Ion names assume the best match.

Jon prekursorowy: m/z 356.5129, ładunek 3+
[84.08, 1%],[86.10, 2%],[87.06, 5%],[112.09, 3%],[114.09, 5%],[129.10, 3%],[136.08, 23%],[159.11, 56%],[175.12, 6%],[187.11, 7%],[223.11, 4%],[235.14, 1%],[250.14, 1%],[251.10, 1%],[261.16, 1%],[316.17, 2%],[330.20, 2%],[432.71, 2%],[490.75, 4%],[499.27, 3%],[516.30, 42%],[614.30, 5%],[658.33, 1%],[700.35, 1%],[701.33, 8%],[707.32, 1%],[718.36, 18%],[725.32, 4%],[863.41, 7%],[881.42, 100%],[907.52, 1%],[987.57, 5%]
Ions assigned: imm. R-17 at 112.09; imm. Y at 136.08; a2 at 159.11; y1 at 175.12; b2 at 187.11; int. YS-28 at 223.11; y4-17^2+ at 250.14; int. YS at 251.10; y5^2+ at 316.17; y7-17^2+ at 432.71; y8^2+ at 490.75; y4-17 at 499.27; y4 at 516.30; y5-17 at 614.30; y6-18 at 700.35; y6-17 at 701.33; y6 at 718.36; y7-18 at 863.41; y7 at 881.42
Leading candidate: SVYSDGQRR
Certainty: confident, 99%
PTMs: none
Precursor error: +1.2 ppm
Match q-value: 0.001
Organism: Homo sapiens
Neutral mass: 1066.517 Da
Residues whose order the peaks leave open: G6-R8

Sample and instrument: Material from Homo sapiens was analysed. Conditions of this sample: extract: MHC class I immunoprecipitated peptides. The workflow contained no protease digestion step. MS/MS acquired on orbitrap.